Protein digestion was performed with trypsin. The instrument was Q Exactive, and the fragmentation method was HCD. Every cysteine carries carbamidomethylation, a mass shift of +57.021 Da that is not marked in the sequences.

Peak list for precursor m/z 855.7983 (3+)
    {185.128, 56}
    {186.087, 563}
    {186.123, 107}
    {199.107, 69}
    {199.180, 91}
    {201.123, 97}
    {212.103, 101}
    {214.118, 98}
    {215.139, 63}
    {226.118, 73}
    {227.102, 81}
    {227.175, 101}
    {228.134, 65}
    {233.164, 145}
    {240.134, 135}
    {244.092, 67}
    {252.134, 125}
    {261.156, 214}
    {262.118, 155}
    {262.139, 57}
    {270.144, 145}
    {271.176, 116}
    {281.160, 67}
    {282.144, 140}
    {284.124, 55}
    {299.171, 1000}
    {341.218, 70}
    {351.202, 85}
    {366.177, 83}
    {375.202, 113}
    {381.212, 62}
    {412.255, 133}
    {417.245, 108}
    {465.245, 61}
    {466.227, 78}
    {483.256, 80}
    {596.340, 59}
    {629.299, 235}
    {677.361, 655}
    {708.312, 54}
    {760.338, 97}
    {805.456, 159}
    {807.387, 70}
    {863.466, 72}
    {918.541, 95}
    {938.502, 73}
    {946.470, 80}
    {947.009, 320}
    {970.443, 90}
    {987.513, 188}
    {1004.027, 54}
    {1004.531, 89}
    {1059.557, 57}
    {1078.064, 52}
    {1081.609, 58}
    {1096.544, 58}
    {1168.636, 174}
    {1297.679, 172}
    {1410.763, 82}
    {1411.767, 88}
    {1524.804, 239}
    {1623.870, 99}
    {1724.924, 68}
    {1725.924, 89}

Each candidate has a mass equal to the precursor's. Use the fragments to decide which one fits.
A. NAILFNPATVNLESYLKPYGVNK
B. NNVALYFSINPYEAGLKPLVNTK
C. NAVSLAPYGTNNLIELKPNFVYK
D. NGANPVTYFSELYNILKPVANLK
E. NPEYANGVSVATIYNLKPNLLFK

A, which is NAILFNPATVNLESYLKPYGVNK. Matching b and y ions: 17 for A, 0 for B, 1 for C, 0 for D and 1 for E.

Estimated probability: 0.99
Fragment matches: 261.156 = y2, 417.245 = y4, 677.361 = y6, 805.456 = y7, 918.541 = y8, 1081.609 = y9, 1168.636 = y10, 1297.679 = y11, 1410.763 = y12, 1524.804 = y13, 1623.870 = y14, 1724.924 = y15, 947.009 = y17^2, 1004.027 = y18^2, 186.087 = b2, 299.171 = b3, 412.255 = b4, 938.502 = y17-NH3^2, 281.160 = b3-H2O, 282.144 = b3-NH3, 271.176 = a3, 185.128 = int. AI, 186.123 = int. VN-CO, 199.180 = int. IL-CO, 201.123 = int. TV, 212.103 = int. NP, 214.118 = int. VN, 227.175 = int. IL, 228.134 = int. NL, 252.134 = int. PAT-H2O, 262.118 = int. FN, 270.144 = int. PAT, 375.202 = int. LFN, 483.256 = int. PATVN, 596.340 = int. PATVNL, 1004.531 = y18^2 iso1, 1411.767 = y12 iso1, 1725.924 = y15 iso1